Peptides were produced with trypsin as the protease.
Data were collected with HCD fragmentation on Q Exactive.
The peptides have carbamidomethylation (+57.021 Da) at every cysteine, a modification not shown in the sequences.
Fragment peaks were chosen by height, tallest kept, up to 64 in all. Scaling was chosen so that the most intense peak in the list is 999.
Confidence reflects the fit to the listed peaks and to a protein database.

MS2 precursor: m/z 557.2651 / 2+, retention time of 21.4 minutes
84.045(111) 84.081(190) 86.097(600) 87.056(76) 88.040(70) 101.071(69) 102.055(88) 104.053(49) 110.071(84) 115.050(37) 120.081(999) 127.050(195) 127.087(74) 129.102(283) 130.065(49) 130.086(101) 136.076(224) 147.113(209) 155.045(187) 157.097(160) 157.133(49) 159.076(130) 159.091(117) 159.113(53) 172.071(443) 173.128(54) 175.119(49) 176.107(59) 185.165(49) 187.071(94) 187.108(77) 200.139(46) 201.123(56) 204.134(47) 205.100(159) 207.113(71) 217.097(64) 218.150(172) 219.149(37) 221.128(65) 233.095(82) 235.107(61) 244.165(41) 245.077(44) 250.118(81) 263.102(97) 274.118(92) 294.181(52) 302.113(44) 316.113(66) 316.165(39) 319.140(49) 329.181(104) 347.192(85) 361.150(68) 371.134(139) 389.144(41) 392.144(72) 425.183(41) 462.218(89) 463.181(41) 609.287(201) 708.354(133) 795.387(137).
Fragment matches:
mz,ion
147.113,y1 +K
218.150,y2 +A
347.192,y3 +E
462.218,y4 +D
609.287,y5 +F
708.354,y6 +V
795.387,y7 +S
172.071,b2 +GN
319.140,b3 +F
129.102,y1-H2O
130.086,y1-NH3
200.139,y2-H2O
201.123,y2-NH3
329.181,y3-H2O
155.045,b2-NH3
302.113,b3-NH3
389.144,b4-NH3
316.113,internal DEA
392.144,internal FDE
463.181,internal FDEA
84.045,imm. E-H2O
84.081,imm. K-NH3
87.056,imm. N
88.040,imm. D
102.055,imm. E
120.081,imm. F
Matches:
1) GNFSVFDEAK - 0.99
Mods: none
Theoretical neutral mass: 1112.5138 Da
Matched intensity: 54%
Backbone bonds with an ion: 8 of 9
Order not fixed by the main ion series: G1-N2